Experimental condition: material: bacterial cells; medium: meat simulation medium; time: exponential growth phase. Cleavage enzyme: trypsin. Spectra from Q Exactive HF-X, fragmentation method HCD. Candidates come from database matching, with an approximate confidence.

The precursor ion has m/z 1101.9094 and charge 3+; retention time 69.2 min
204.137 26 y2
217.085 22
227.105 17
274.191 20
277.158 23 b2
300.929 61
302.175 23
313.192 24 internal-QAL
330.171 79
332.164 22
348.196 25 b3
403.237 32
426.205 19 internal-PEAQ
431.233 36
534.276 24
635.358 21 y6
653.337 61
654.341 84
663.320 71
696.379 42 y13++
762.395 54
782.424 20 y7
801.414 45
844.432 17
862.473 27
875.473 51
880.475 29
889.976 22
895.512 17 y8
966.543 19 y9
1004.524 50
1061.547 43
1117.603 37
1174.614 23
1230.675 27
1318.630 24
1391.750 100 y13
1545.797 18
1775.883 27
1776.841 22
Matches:
1. IYAVQWHPEM(ox)LLMGQVPEAQALFNAFVGK, probability 0.60
2. IYAVQWHPEMLLM(ox)GQVPEAQALFNAFVGK, probability 0.30
Positional isomers that this scan does not fully resolve.
Neutral mass: 3302.706 Da